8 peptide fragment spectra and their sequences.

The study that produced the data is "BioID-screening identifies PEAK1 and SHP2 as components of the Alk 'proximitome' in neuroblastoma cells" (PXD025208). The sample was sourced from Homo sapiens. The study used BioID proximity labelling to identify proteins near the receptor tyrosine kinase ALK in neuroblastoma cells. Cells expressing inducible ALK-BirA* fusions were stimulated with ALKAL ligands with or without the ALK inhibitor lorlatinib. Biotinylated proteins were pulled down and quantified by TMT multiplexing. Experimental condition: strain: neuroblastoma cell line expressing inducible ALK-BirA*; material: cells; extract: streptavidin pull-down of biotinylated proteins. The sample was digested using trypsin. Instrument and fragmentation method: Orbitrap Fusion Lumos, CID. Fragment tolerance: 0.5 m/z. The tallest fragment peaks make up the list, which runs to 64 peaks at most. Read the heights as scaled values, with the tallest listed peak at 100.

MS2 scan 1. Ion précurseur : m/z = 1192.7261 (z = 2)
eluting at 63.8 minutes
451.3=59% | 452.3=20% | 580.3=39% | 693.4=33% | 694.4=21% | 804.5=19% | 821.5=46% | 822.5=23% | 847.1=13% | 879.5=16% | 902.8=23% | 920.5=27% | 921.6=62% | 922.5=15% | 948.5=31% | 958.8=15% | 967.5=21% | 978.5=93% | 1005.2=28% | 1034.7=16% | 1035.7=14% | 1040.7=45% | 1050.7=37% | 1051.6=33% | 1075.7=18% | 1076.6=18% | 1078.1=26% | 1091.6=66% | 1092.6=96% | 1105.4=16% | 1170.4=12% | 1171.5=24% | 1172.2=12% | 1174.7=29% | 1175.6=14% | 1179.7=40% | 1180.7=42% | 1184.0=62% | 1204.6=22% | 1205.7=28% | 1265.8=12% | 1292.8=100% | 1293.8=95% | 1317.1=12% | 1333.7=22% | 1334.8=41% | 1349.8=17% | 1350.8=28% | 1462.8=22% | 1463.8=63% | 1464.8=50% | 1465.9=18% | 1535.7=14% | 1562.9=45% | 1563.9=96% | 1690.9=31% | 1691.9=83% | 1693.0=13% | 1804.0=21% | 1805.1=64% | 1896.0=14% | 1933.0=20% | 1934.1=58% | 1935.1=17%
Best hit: (tmtpro)-ALK(tmtpro)EEIGNVQLEK(tmtpro) selected as M+1 [very high, 98%]
Modified residues: a TMTpro tag on the N-terminus, a TMTpro tag on K3 and a TMTpro tag on K13
Observed mass: 2383.438 Da (M+1 peak)
Fragment matches: 451.3 = y(1) | 452.3 = y(1) isotope | 580.3 = y(2) | 693.4 = y(3) | 804.5 = y(4)-NH3 | 821.5 = y(4) | 822.5 = y(4) isotope | 902.8 = b(11)^2+ | 920.5 = y(5) | 921.6 = b(3) | 922.5 = b(3) isotope | 948.5 = y(11)^2+ | 1034.7 = y(6) | 1050.7 = b(4) | 1091.6 = y(7) | 1179.7 = b(5) | 1204.6 = y(8) | 1292.8 = b(6) | 1293.8 = b(6) isotope | 1333.7 = y(9) | 1349.8 = b(7) | 1462.8 = y(10) | 1463.8 = b(8) | 1464.8 = b(8) isotope | 1562.9 = b(9) | 1690.9 = b(10) | 1804.0 = b(11) | 1933.0 = b(12)

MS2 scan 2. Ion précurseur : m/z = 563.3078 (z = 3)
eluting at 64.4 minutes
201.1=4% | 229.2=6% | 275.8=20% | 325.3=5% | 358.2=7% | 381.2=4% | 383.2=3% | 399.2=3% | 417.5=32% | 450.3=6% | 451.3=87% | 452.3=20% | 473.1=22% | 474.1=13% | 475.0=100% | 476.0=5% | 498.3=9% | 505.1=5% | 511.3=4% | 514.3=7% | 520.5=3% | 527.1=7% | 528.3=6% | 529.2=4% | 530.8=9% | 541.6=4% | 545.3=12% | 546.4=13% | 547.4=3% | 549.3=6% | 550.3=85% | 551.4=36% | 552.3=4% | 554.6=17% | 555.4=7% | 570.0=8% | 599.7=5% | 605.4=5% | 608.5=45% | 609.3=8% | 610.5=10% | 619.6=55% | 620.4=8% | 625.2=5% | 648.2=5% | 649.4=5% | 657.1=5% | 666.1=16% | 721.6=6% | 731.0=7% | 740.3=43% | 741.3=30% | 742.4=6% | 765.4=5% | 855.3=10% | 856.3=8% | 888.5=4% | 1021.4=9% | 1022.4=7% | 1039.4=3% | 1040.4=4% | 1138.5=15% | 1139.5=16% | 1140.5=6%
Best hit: DLEDPGIDPSVVK(tmtpro) [very high, 99%]
Modified residues: a TMTpro tag on K13
Observed mass: 1686.902 Da
Fragment matches: 201.1 = a(2) | 229.2 = b(2) | 275.8 = y(2)^2+ | 325.3 = y(3)^2+ | 358.2 = b(3) | 417.5 = y(5)^2+ | 451.3 = y(1) | 452.3 = y(1) isotope | 473.1 = b(4) | 475.0 = y(6)^2+ | 550.3 = y(2) | 551.4 = y(2) isotope | 608.5 = y(9)^2+ | 610.5 = b(12)-H2O^2+ | 619.6 = b(12)^2+ | 666.1 = y(10)^2+ | 740.3 = b(7) | 855.3 = b(8) | 1021.4 = b(10)-H2O | 1022.4 = b(10)-H2O isotope | 1039.4 = b(10) | 1138.5 = b(11)

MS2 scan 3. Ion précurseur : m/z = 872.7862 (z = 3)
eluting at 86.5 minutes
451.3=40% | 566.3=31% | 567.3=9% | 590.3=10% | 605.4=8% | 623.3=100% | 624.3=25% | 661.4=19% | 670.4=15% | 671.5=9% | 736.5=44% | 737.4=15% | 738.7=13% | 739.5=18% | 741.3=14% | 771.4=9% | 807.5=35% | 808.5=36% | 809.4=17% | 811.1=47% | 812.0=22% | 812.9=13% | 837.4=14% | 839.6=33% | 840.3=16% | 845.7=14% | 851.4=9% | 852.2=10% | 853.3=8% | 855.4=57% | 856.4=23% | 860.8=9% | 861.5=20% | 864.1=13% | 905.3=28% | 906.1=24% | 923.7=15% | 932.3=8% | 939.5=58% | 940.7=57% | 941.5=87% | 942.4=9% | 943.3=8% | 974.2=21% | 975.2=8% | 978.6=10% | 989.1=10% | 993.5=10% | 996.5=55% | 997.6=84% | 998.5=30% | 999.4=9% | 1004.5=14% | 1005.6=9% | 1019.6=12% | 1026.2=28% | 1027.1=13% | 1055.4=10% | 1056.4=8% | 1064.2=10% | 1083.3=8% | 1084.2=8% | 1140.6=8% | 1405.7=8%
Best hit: (tmtpro)-N(deam)GIAFMGPPSQAM(ox)WALGDK(tmtpro) [high, 95%]
Modified residues: a TMTpro tag on the N-terminus, deamidation on N1, oxidation on M13 and a TMTpro tag on K19
Observed mass: 2615.337 Da
Fragment matches: 451.3 = y(1) | 566.3 = y(2) | 567.3 = y(2) isotope | 590.3 = b(3) | 605.4 = y(3)-H2O | 623.3 = y(3) | 624.3 = y(3) isotope | 661.4 = b(4) | 670.4 = y(9)^2+ | 736.5 = y(4) | 737.4 = y(4) isotope | 738.7 = b(12)^2+ | 807.5 = y(5) | 808.5 = b(5) | 809.4 = b(5) isotope | 811.1 = y(12)^2+ | 839.6 = y(13)^2+ | 905.3 = y(14)^2+ or b(14)^2+ | 939.5 = b(6) | 978.6 = y(15)^2+ | 993.5 = y(6) | 996.5 = b(7) | 997.6 = b(16)^2+ | 1026.2 = b(17)^2+ | 1140.6 = y(7) | 1405.7 = b(11)

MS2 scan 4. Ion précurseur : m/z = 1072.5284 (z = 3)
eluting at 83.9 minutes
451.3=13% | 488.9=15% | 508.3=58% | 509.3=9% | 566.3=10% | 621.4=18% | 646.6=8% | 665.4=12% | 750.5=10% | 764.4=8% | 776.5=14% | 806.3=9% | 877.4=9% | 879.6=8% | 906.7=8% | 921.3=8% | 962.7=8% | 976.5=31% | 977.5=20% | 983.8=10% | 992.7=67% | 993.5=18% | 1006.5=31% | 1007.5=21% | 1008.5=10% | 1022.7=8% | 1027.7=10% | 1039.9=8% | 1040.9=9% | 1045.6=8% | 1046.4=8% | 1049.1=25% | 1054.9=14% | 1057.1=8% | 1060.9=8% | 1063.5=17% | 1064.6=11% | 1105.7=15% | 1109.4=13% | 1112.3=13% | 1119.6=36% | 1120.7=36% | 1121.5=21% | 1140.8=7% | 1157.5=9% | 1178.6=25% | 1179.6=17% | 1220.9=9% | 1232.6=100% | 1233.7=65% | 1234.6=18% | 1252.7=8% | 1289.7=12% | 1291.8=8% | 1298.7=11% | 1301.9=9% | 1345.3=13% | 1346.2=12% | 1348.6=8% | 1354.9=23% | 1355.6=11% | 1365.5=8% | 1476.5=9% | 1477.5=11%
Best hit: (tmtpro)-NEDLTELLN(deam)GM(ox)DEELDSPEELGK(tmtpro) [high, 85%]
Modified residues: a TMTpro tag on the N-terminus, deamidation on N9, oxidation on M11 and a TMTpro tag on K23
Observed mass: 3214.563 Da
Fragment matches: 451.3 = y(1) | 488.9 = y(6)^2+ | 508.3 = y(2) | 509.3 = y(2) isotope | 621.4 = y(3) | 750.5 = y(4) | 776.5 = b(11)^2+ or b(4) | 877.4 = b(5) | 879.6 = y(5) | 906.7 = y(13)^2+ | 976.5 = y(6) | 977.5 = y(6) isotope | 992.7 = y(15)^2+ | 1006.5 = b(6) | 1007.5 = b(6) isotope | 1039.9 = y(16)-H2O^2+ | 1049.1 = y(16)^2+ | 1063.5 = y(7) | 1064.6 = y(7) isotope | 1105.7 = y(17)^2+ | 1119.6 = b(7) | 1120.7 = b(17)^2+ | 1178.6 = y(8) | 1179.6 = y(8) isotope | 1220.9 = y(19)^2+ | 1232.6 = b(8) | 1291.8 = y(9) | 1354.9 = b(21)^2+

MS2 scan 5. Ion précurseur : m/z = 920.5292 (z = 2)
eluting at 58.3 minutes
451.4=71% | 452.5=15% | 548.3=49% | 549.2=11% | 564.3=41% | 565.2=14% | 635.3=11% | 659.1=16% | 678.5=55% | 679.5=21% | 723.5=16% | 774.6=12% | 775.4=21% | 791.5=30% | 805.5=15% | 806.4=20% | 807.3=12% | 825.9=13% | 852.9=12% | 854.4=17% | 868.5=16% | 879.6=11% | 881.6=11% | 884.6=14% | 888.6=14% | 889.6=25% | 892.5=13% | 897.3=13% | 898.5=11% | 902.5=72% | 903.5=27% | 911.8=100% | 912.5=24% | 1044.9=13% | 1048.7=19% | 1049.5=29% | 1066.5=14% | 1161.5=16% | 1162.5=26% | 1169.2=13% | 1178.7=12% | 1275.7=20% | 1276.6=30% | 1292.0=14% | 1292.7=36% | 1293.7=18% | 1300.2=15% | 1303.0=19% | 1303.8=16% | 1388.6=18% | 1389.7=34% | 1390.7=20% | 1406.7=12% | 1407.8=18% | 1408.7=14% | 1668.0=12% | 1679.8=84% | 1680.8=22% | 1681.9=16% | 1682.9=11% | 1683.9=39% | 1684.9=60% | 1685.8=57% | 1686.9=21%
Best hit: (tmtpro)-QDNGSIEINIK(tmtpro) selected as M+1 [very high, 98%]
Modified residues: a TMTpro tag on the N-terminus and a TMTpro tag on K11
Observed mass: 1839.044 Da (M+1 peak)
Fragment matches: 451.4 = y(1) | 452.5 = y(1) isotope | 548.3 = b(2) | 549.2 = b(2) isotope | 564.3 = y(2) | 565.2 = y(2) isotope | 678.5 = y(3) | 679.5 = y(3) isotope | 774.6 = y(4)-NH3 | 791.5 = y(4) | 806.4 = b(5) | 807.3 = b(5) isotope | 911.8 = prec-NH3^2+ | 1161.5 = b(8) | 1275.7 = b(9) | 1406.7 = y(10)

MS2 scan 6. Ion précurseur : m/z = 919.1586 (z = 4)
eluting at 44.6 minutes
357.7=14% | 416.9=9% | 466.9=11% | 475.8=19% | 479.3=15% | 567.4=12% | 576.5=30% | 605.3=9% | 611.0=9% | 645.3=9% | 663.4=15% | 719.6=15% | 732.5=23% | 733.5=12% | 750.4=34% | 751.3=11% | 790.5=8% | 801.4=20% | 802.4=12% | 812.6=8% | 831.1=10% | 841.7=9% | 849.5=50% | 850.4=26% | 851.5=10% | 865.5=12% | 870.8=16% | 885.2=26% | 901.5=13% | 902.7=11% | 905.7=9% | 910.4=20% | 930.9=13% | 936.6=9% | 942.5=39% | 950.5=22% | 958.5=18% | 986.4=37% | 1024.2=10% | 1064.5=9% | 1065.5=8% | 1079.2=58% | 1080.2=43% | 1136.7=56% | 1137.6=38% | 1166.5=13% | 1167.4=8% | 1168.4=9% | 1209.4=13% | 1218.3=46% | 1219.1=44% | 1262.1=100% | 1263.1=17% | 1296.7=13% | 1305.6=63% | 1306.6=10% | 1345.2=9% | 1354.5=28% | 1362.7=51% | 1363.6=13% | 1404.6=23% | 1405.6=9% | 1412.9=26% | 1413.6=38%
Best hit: (tmtpro)-SSPSSVTNSSYDGESDSQHHLSC(mmts)EPVSQTNR selected as M+1 [high, 85%] / (tmtpro)-SSPSSVTNSSYDGESDSQ(deam)HHLSC(mmts)EPVSQTNR [very low, 5%]
Deamidation and a 13C precursor both add about 1 Da.
Modified residues: a TMTpro tag on the N-terminus and methylthio (MMTS) blocking on C23
Observed mass: 3672.605 Da (M+1 peak)
Fragment matches (top candidate): 479.3 = b(2) | 576.5 = b(9)^2+ or b(3) | 605.3 = y(5) | 645.3 = b(4)-H2O | 663.4 = b(4) | 750.4 = b(5) | 751.3 = b(5) isotope | 801.4 = y(7) | 802.4 = y(7) isotope | 812.6 = y(21)^3+ | 841.7 = y(22)^3+ or y(14)^2+ | 849.5 = b(6) | 850.4 = b(6) isotope | 885.2 = y(15)^2+ | 942.5 = y(16)^2+ | 950.5 = b(7) | 986.4 = y(17)^2+ | 1064.5 = b(8) | 1079.2 = y(19)^2+ | 1136.7 = y(20)^2+ | 1166.5 = y(10) | 1167.4 = y(10) isotope | 1218.3 = y(21)^2+ | 1412.9 = y(25)^2+

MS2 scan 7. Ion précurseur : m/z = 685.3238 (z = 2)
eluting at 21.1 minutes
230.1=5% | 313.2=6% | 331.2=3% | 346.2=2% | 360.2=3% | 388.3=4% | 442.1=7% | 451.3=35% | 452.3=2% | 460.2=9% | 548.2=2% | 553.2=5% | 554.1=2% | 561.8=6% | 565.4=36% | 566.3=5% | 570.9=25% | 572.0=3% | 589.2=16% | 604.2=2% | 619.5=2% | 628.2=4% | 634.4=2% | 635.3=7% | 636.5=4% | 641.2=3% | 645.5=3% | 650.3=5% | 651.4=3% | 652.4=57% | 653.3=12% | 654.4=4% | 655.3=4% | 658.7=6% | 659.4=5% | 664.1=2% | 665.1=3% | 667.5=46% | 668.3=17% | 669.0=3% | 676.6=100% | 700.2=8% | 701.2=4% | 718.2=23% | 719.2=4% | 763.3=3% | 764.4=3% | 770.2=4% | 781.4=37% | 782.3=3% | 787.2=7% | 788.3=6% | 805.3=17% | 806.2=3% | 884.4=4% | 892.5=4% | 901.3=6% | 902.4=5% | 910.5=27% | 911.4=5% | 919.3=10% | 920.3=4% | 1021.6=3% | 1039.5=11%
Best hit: NDTEEESNK(tmtpro) [very high, 99%]
Modified residues: a TMTpro tag on K9
Observed mass: 1368.633 Da
Fragment matches: 230.1 = b(2) | 313.2 = b(3)-H2O | 331.2 = b(3) | 442.1 = b(4)-H2O | 451.3 = y(1) | 452.3 = y(1) isotope | 460.2 = b(4) | 565.4 = y(2) | 566.3 = y(2) isotope | 570.9 = y(7)^2+ | 589.2 = b(5) | 634.4 = y(3)-H2O | 635.3 = y(3)-NH3 | 652.4 = y(3) | 653.3 = y(3) isotope | 676.6 = prec-H2O^2+ | 700.2 = b(6)-H2O | 718.2 = b(6) | 719.2 = b(6) isotope | 763.3 = y(4)-H2O | 781.4 = y(4) | 782.3 = y(4) isotope | 787.2 = b(7)-H2O | 805.3 = b(7) | 806.2 = b(7) isotope | 892.5 = y(5)-H2O | 901.3 = b(8)-H2O | 910.5 = y(5) | 911.4 = y(5) isotope | 919.3 = b(8) | 920.3 = b(8) isotope | 1021.6 = y(6)-H2O | 1039.5 = y(6)

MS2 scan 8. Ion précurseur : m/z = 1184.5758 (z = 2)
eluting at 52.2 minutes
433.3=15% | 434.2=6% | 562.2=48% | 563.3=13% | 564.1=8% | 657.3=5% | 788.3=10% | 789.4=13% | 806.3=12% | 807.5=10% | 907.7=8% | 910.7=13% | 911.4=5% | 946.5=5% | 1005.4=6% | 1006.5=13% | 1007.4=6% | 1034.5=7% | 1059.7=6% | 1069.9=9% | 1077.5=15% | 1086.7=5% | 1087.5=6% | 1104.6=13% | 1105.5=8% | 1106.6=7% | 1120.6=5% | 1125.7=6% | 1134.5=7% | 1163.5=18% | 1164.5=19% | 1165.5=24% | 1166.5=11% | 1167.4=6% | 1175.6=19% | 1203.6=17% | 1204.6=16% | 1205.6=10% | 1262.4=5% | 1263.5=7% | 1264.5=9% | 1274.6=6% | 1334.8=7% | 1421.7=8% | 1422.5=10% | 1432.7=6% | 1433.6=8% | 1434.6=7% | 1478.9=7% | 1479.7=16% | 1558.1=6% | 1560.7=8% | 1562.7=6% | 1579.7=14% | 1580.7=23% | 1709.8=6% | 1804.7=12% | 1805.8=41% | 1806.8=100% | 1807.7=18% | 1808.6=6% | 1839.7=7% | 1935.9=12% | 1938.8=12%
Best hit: (tmtpro)-GAEPETGSAVSAAQC(triox)QVGPTR [high, 90%]
Modified residues: a TMTpro tag on the N-terminus and trioxidation on C15
Observed mass: 2367.137 Da
Fragment matches: 433.3 = b(2) | 562.2 = b(3) | 563.3 = b(3) isotope | 657.3 = y(6) | 788.3 = b(5) | 946.5 = b(7) | 1005.4 = a(8) | 1087.5 = b(9)-NH3 | 1104.6 = b(9) | 1105.5 = b(9) isotope | 1165.5 = y(11) | 1166.5 = y(11) isotope | 1203.6 = b(10) | 1204.6 = b(10) isotope | 1264.5 = y(12) | 1422.5 = y(14) | 1432.7 = b(13) | 1479.7 = y(15) | 1560.7 = b(14) | 1562.7 = y(16)-H2O | 1580.7 = y(16) | 1709.8 = y(17) | 1806.8 = y(18) | 1807.7 = y(18) isotope | 1839.7 = b(16) | 1935.9 = y(19) | 1938.8 = b(17)